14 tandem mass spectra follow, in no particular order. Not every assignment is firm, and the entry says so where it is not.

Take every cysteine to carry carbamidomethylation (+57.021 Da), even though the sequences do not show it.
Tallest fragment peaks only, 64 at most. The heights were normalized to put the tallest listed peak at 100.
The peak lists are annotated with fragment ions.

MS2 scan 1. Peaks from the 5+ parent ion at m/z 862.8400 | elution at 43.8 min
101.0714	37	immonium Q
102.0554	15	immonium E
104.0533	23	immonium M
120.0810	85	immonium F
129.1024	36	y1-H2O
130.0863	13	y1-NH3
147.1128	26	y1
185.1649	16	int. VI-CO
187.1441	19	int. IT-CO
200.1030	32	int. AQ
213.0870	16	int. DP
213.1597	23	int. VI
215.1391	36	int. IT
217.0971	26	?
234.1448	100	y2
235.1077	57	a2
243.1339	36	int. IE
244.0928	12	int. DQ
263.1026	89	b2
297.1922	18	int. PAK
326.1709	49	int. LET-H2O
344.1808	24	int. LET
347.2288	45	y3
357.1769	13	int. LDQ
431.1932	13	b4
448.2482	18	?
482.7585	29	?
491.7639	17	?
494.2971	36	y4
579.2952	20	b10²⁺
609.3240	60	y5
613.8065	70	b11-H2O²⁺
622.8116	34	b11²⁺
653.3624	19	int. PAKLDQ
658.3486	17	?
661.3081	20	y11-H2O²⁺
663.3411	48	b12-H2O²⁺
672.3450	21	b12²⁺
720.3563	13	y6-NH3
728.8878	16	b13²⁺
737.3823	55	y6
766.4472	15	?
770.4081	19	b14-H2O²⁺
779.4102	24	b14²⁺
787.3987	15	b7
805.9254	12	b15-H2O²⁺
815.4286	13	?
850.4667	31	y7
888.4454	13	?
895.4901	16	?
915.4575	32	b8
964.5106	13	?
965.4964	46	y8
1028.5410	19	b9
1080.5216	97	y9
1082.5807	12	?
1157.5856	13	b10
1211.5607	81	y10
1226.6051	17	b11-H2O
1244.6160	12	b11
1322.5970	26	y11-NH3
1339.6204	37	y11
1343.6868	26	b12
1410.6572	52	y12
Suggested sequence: FDPAKLDQIESVITATSAN[Deamidated]TQLVLETLAQMDDLQDFLSK
Match confidence: toss-up, 40%
Next best: FDPAKLDQIESVITATSANTQLVLETLAQMDDLQDFLSK selected as M+1, long shot, 35%; FDPAKLDQIESVITATSANTQ[Deamidated]LVLETLAQMDDLQDFLSK, long shot, 25%

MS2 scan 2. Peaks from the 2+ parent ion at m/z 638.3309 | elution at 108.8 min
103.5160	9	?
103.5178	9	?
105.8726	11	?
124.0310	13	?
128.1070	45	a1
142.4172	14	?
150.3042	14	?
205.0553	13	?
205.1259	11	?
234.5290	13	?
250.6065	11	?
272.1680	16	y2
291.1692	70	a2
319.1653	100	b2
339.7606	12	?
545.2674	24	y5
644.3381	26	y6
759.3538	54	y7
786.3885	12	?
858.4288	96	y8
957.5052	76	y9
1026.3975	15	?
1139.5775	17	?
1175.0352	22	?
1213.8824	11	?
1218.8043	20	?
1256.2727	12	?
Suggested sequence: [Acetyl]-IYVVDVGSEPR
Match confidence: near certain, 99%
PTMs: acetylation on the N-terminus
Monoisotopic mass: 1274.6507 Da

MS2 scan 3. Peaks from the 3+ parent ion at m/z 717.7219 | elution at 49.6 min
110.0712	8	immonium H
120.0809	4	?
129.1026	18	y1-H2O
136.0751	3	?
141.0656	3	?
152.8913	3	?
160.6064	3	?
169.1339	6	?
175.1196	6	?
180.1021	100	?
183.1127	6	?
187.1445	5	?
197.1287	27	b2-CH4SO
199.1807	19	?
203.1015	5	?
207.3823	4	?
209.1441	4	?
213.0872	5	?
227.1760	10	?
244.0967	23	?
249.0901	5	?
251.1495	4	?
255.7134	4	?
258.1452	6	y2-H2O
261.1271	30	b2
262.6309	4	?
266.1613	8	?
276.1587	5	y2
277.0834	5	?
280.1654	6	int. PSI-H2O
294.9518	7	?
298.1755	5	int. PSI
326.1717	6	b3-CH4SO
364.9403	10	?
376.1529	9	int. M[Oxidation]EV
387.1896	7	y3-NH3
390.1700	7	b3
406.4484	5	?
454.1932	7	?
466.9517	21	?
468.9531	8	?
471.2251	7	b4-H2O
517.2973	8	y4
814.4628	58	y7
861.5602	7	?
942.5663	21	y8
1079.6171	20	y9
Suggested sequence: LM[Oxidation]EVNENILHKPSILQEK
Match confidence: very likely, 90%
PTMs: oxidation on M2
Monoisotopic mass: 2150.1405 Da

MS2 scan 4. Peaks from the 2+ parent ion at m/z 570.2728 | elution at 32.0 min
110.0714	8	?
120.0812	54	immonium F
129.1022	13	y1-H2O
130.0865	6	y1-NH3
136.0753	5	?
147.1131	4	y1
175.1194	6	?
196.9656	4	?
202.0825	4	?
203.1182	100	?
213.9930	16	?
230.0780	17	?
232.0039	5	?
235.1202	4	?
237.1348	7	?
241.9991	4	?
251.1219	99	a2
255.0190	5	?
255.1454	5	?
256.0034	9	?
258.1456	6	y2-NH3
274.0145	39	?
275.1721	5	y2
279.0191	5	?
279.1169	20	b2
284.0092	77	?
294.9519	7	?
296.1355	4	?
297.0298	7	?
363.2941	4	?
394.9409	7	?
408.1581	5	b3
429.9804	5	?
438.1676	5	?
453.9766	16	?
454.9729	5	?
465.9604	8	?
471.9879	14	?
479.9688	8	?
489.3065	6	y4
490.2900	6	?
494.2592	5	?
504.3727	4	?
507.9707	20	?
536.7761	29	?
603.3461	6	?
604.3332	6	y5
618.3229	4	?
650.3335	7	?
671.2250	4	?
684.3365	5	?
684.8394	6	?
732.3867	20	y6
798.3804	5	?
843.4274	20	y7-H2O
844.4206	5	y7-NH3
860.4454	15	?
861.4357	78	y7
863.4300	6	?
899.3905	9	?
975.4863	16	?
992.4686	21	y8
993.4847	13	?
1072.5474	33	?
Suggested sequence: FMEQN[Deamidated]TLQK
Match confidence: toss-up, 55%
Next best: FMEQ[Deamidated]NTLQK, toss-up, 40%

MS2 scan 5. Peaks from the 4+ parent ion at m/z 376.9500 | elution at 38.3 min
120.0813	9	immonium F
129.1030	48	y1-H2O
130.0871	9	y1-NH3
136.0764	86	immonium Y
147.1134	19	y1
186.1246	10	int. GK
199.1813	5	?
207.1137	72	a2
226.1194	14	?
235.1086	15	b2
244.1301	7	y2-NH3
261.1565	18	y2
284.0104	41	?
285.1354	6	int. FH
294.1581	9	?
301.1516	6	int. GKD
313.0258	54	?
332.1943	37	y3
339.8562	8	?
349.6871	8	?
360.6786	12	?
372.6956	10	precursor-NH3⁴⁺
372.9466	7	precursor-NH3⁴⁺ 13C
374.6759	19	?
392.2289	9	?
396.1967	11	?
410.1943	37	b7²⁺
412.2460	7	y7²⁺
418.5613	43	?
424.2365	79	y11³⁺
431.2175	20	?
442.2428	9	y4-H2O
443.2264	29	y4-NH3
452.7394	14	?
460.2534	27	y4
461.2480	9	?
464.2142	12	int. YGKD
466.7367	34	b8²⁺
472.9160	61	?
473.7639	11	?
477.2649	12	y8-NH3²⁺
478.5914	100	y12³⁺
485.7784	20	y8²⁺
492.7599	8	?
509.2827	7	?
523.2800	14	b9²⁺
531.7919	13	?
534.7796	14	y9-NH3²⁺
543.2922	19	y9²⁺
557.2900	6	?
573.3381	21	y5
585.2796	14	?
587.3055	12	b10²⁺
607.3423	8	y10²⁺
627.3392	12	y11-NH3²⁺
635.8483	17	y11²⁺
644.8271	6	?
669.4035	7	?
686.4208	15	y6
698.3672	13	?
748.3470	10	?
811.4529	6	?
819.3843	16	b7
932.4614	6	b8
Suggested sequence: AYGKDFHLIQANK
Match confidence: very likely, 90%
PTMs: none
Monoisotopic mass: 1503.7834 Da

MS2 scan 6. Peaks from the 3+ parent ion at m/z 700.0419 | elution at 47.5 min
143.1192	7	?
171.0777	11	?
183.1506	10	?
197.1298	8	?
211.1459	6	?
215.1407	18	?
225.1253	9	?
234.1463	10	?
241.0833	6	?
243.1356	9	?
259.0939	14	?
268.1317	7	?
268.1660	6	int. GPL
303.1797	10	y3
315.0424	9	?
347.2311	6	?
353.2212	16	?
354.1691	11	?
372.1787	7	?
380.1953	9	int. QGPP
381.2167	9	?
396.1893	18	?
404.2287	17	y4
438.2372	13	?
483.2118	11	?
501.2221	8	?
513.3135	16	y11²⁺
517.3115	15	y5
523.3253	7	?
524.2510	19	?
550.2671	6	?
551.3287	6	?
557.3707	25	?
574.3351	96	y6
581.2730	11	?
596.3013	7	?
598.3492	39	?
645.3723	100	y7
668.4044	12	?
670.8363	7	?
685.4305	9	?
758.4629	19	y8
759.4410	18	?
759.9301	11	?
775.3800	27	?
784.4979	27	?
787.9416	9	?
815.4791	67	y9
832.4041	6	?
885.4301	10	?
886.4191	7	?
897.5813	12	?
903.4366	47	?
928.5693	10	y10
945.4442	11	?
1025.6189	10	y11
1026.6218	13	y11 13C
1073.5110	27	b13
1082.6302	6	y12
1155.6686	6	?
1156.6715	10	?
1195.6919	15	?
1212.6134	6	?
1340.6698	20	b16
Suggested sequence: [Acetyl]-GSPGAQGPPGAPGPLGIAGITGAR
Match confidence: very likely, 90%
PTMs: acetylation on the N-terminus
Monoisotopic mass: 2097.0967 Da

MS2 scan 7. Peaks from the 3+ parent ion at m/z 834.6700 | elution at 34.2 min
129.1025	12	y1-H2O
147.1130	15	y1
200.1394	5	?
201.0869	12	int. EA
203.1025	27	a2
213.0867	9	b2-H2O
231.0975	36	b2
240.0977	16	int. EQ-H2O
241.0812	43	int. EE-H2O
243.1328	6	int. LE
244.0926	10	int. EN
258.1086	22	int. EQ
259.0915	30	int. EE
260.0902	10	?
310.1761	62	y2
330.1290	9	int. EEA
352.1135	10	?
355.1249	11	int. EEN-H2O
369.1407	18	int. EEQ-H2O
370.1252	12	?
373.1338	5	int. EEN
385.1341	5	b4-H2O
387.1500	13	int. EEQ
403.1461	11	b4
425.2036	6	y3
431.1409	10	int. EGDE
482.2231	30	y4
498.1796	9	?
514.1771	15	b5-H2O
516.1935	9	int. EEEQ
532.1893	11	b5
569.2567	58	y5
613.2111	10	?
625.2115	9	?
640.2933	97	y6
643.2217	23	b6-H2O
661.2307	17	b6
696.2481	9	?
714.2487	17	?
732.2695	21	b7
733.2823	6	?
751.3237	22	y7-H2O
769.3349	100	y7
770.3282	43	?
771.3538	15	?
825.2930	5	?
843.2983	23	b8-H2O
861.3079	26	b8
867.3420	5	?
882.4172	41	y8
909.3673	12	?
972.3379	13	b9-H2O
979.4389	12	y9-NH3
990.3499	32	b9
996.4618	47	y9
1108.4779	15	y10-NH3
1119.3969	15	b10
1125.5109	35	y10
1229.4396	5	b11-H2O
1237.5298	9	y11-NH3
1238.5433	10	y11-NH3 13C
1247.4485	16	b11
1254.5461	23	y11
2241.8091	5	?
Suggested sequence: TEGDEEAEEEQEENLEASGDYK selected as M+1
Match confidence: very likely, 90%
PTMs: none
Monoisotopic mass: 2499.9885 Da

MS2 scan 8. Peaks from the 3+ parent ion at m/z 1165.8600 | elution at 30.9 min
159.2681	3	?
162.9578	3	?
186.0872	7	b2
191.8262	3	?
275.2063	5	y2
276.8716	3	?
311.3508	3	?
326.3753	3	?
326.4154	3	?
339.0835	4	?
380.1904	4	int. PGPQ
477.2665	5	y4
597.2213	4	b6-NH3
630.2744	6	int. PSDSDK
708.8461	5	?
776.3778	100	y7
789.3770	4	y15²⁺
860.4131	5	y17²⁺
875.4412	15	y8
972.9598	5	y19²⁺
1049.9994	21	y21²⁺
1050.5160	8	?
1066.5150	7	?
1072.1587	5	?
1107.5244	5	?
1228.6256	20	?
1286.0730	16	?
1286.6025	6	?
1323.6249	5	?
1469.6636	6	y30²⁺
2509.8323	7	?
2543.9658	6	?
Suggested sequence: NAEQNGPVDGQGDNPGPQAAEQGTDTAVPSDSDKK selected as M+1
Match confidence: likely, 65%
Next best: NAEQNGPVDGQGDN[Deamidated]PGPQAAEQGTDTAVPSDSDKK, long shot, 20%

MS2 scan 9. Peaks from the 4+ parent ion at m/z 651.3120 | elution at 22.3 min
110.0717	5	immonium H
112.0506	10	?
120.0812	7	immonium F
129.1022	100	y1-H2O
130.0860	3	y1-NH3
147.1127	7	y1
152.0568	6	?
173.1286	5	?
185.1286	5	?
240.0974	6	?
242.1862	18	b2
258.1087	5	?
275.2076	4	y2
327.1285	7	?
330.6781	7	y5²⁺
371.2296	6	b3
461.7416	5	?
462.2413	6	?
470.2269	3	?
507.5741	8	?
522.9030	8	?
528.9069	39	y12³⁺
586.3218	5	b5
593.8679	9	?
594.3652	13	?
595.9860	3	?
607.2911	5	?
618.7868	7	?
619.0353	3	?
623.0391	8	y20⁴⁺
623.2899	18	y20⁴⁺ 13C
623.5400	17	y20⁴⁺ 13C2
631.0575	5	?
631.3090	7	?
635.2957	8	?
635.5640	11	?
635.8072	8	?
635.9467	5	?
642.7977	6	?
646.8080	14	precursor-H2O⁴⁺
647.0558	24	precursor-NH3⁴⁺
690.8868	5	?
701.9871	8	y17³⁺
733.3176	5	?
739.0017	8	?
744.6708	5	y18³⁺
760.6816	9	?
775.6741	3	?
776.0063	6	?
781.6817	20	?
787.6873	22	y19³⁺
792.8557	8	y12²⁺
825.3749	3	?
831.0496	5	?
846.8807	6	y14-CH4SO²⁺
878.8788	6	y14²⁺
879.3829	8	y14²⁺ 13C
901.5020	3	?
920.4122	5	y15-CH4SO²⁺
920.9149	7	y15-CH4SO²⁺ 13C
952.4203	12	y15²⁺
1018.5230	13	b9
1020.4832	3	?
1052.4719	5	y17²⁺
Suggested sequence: LKEQSIFGDHRDEEEETHM[Oxidation]KK
Match confidence: near certain, 99%
PTMs: oxidation on M19
Monoisotopic mass: 2601.2129 Da

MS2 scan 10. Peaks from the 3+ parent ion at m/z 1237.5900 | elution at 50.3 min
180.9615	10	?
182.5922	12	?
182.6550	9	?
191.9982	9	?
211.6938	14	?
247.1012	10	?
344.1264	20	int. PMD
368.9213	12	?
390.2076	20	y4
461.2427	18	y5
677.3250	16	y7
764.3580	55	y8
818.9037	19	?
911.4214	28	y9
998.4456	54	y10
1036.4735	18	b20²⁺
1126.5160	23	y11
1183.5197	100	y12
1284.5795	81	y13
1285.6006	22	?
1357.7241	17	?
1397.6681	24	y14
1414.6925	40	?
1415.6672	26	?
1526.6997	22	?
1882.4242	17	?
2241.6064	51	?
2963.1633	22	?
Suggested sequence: STSTPNVHMVSTTAPMDSNLIQLTGQSFSTDAAGSR selected as M+1
Match confidence: likely, 75%
Next best: STSTPNVHMVSTTAPMDSNLIQ[Deamidated]LTGQSFSTDAAGSR, long shot, 15%

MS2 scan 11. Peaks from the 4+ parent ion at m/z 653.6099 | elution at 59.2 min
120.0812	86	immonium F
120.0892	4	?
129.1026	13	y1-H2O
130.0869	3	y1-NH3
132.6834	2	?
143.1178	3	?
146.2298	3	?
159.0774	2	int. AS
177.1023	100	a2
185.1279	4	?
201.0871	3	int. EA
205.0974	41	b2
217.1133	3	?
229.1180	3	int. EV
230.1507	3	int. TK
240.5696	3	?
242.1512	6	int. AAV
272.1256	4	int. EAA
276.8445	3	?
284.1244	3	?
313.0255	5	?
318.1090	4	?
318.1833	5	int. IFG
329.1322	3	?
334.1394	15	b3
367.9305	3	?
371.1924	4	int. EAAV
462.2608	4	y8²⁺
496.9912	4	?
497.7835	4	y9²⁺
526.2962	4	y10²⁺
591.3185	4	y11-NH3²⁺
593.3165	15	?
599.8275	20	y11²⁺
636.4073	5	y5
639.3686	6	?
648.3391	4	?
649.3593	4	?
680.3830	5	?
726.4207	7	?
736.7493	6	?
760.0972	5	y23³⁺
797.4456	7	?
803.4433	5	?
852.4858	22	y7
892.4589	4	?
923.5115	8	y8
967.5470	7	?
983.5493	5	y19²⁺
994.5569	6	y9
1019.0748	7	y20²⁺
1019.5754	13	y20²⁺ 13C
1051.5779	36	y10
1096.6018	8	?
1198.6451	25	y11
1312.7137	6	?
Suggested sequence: GFEAAVAAGAKEVVIFGAASELFTKK
Match confidence: very likely, 90%
PTMs: none
Monoisotopic mass: 2610.4057 Da

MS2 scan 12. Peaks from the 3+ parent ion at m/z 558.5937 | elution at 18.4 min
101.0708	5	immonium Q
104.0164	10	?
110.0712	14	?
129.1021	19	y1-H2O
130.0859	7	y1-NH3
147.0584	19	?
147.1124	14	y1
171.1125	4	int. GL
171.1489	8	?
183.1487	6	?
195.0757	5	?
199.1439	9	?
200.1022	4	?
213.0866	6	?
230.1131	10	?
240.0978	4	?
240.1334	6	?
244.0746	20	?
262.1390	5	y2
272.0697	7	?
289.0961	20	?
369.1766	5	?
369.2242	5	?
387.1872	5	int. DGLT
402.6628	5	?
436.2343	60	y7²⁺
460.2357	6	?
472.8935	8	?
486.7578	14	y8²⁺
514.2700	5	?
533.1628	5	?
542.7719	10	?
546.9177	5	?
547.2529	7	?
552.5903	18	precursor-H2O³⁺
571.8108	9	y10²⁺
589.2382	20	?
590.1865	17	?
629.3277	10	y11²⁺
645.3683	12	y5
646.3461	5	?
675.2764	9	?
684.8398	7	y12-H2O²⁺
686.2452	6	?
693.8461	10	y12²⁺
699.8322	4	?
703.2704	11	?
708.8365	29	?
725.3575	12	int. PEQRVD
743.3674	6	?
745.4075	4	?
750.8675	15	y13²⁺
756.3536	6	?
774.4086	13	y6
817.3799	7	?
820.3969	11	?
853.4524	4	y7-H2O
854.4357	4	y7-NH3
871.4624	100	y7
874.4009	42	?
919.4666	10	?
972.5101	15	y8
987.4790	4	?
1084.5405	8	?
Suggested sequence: [Acetyl]-MNEDGLTPEQRVDK
Match confidence: very likely, 90%
PTMs: acetylation on the N-terminus
Monoisotopic mass: 1672.7726 Da

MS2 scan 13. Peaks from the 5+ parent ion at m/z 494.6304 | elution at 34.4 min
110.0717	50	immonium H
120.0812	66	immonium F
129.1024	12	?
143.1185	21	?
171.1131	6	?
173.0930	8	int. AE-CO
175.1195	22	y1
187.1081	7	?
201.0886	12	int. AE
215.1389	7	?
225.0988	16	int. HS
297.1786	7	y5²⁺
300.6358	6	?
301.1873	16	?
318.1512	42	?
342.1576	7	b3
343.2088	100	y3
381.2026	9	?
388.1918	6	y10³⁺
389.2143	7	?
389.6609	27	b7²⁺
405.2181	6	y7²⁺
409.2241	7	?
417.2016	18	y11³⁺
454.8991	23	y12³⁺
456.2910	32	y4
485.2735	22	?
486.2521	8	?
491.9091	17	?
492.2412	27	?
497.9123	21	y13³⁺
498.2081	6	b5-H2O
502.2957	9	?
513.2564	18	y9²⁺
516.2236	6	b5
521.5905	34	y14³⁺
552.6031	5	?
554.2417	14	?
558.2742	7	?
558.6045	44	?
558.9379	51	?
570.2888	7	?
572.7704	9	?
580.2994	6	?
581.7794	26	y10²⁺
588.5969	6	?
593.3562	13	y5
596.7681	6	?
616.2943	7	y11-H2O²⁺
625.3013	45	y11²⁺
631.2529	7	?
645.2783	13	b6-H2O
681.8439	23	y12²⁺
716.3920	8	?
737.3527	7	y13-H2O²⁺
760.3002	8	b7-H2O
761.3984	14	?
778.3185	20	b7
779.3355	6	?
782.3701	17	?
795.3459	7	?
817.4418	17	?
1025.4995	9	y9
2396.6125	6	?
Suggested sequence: FGHSSFDQAEISHSESEHLPAR selected as M+1
Match confidence: very likely, 90%
PTMs: none
Monoisotopic mass: 2467.1153 Da

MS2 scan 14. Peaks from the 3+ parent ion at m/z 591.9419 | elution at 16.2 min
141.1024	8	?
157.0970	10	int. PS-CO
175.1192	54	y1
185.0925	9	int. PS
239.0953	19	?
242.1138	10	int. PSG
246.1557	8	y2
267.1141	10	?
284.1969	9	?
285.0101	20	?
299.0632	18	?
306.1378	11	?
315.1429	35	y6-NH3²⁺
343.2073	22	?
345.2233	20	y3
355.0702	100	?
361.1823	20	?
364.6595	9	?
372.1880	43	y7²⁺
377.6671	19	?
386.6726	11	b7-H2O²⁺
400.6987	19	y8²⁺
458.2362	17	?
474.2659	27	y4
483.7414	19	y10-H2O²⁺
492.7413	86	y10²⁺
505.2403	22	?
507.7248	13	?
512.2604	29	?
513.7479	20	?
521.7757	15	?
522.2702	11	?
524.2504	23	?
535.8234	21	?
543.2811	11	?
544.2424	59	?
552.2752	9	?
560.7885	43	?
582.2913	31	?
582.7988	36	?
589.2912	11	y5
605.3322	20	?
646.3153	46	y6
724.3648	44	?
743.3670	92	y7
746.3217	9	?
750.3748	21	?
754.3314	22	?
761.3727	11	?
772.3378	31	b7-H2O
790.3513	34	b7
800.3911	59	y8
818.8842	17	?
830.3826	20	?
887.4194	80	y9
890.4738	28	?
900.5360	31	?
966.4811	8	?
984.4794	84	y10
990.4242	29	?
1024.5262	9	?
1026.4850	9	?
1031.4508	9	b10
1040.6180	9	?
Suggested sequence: [Acetyl]-HPSHSTTPSGPGDEVAR
Match confidence: near certain, 99%
PTMs: acetylation on the N-terminus
Monoisotopic mass: 1772.8078 Da

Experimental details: Derived from Homo sapiens. The protein sample was treated with trypsin for digestion. Fragmentation method: HCD.